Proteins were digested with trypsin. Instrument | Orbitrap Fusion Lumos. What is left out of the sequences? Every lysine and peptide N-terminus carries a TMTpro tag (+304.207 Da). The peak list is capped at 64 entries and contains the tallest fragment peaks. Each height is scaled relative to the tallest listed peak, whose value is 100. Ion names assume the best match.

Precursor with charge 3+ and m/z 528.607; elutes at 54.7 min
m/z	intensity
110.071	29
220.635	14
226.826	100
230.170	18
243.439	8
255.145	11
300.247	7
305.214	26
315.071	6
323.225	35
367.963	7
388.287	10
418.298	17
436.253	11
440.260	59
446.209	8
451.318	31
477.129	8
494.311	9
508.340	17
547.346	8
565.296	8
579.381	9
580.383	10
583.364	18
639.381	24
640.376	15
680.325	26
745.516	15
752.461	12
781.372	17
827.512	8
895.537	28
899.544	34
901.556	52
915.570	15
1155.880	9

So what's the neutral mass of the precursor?
1582.799 Da, the result of (m/z minus 1.00728) times 3.

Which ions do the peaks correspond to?
440.260 → y4+
220.635 → y4++
640.376 → y6+
436.253 → b1+
565.296 → b2+
680.325 → b3+
781.372 → b4+
255.145 → y2-NH3+
305.214 → intact tag

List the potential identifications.
* MEDTYTVPAPR (confidence 99%)

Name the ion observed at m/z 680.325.
Identity of m/z 680.325: b3+ - the first 3 residues (MED), charge 1+.

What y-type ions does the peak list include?
y4 and y6.